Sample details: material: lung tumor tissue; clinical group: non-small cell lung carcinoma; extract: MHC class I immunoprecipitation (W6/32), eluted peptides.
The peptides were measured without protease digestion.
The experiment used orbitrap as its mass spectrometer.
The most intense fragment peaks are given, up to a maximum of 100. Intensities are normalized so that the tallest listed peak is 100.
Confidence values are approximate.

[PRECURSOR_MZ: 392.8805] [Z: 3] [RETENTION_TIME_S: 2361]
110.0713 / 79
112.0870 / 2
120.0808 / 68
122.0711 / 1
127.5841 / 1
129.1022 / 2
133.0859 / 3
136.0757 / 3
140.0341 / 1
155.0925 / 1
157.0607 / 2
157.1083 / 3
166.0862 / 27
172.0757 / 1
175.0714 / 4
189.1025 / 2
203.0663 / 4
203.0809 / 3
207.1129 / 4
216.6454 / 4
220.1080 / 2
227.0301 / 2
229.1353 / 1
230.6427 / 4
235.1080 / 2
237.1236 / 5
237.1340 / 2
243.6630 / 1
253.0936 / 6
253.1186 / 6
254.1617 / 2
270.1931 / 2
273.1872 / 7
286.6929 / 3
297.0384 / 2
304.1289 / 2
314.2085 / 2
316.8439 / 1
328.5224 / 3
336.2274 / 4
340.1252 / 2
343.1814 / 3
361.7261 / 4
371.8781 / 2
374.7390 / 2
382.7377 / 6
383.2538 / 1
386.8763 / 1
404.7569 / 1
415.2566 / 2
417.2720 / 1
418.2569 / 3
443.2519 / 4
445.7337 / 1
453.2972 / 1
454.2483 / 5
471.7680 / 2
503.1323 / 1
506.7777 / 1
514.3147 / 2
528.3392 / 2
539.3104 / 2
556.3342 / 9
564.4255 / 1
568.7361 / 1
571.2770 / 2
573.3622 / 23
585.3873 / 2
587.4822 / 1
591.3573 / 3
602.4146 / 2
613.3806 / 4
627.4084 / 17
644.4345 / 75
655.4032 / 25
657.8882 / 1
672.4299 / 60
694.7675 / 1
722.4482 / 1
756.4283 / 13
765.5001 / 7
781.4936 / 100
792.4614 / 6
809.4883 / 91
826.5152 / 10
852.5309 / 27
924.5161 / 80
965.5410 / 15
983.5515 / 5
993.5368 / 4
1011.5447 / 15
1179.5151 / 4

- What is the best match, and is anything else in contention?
  RRFLVHDSF
Est. probability: 0.99

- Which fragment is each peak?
  166.09,y1 +F
253.12,y2 +S
157.11,b2²⁺ +RR
230.64,b3²⁺ +F
573.36,b4 +L
672.43,b5 +V
809.49,b6 +H
924.52,b7 +D
1011.54,b8 +S
235.11,y2-H2O
443.25,b3-NH3
556.33,b4-NH3
655.40,b5-NH3
792.46,b6-NH3
454.25,b7-NH3²⁺
993.54,b8-H2O
644.43,a5
781.49,a6
983.55,a8
386.88,prec-H2O³⁺
175.07,internal-DS-CO
203.07,internal-DS
237.13,internal-VH
253.09,internal-HD
340.13,internal-HDS
110.07,immonium H
112.09,immonium R-NH3
120.08,immonium F